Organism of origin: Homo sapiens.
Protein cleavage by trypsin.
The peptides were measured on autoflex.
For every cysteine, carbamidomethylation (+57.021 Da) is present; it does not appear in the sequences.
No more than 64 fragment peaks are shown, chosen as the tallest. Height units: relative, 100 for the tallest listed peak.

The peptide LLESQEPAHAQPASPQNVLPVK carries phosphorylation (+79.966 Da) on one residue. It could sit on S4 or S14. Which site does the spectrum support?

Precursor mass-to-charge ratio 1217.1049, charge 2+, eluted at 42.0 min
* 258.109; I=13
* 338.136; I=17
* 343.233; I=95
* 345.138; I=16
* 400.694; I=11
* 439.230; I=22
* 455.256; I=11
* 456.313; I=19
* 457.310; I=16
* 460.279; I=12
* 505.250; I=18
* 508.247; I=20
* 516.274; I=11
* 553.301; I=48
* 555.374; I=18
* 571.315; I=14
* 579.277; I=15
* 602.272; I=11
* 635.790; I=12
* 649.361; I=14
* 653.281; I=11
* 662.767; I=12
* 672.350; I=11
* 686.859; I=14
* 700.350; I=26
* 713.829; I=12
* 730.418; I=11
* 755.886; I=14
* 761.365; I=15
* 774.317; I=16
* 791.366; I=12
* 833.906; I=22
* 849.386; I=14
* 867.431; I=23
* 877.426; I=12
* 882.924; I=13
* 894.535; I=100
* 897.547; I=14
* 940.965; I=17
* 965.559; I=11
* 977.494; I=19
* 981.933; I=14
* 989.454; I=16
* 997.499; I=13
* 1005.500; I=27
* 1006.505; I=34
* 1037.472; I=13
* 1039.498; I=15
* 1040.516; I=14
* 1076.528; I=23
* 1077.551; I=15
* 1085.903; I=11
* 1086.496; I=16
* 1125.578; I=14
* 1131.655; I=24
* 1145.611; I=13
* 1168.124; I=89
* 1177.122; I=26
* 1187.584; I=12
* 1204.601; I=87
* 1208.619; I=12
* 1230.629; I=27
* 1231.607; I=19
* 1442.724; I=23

With the modification at S14, the peptide reads LLESQEPAHAQPAS(ph)PQNVLPVK. The fragment evidence, b6 at 700.350, b9 at 1005.500 and b11 at 1204.601, agrees with S14 but not with S4.

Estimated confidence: very high
Explained peaks:
  343.233 y3
  456.313 y4
  894.535 y8
  867.431 y16²⁺
  1039.498 y19²⁺
  571.315 b5
  700.350 b6
  1005.500 b9
  1076.528 b10
  1204.601 b11
  686.859 b13²⁺
  989.454 b18²⁺
  1131.655 y11-H3PO4
  553.301 b5-H2O
  1187.584 b11-NH3
  833.906 b16-H3PO4²⁺
  1037.472 b19-NH3²⁺
  672.350 a6
  1168.124 precursor-H3PO4²⁺
  1208.619 precursor-NH3²⁺
  258.109 internal-QE
  345.138 internal-ESQ
  439.230 internal-PQNV
  455.256 internal-QNVL
  505.250 internal-PAHAQ
  649.361 internal-PQNVLP